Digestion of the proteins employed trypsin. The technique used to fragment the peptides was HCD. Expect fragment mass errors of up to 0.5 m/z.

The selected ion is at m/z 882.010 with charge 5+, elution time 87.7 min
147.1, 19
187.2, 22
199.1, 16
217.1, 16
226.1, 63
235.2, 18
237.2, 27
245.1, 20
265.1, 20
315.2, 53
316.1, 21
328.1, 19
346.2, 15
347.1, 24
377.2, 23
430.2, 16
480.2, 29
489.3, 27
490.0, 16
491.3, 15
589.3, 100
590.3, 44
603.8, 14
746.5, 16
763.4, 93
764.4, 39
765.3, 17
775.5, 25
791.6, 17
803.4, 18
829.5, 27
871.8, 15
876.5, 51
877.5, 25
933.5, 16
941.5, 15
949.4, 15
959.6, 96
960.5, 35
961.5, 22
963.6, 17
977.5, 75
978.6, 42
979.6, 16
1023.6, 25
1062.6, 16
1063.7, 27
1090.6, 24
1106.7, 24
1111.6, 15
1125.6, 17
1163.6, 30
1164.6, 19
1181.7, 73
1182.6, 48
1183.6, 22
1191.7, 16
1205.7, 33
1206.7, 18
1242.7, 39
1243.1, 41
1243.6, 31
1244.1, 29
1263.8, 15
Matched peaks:
- 147.1: y(1) +K
- 377.2: y(3) +TE
- 589.3: y(5) +PD
- 803.4: y(7) +TL
- 963.6: y(8) +C[+57.0215]
- 1191.7: y(10) +DI
- 1242.7: y(21)++
- 763.4: b(6)
- 876.5: b(7) +L
- 977.5: b(8) +T
- 489.3: b(8)++
- 1090.6: b(9) +L
- 1205.7: b(10) +D
- 237.2: b(2)-NH3
- 959.6: b(8)-H2O
- 226.1: a(2)
- 871.8: y(22)+++ or b(22)+++
- 590.3: y(5) iso1
- 764.4: b(6) iso1
- 877.5: b(7) iso1
- 960.5: b(8)-H2O iso1
- 978.6: b(8) iso1
- 1206.7: b(10) iso1
Candidate: RPC[+57.0215]FSDLTLDETYVPKPFDGE[+57.0215]SFTFHADIC[+57.0215]TLPDTEK
Confidence in the match: very weak
Alternative assignments: RPC[+57.0215]FSDLTLDETYVPKPFDGESFTFH[+57.0215]ADIC[+57.0215]TLPDTEK [very weak]; RPC[+57.0215]FSDLTLDETYVPKPFD[+57.0215]GESFTFHADIC[+57.0215]TLPDTEK [very weak]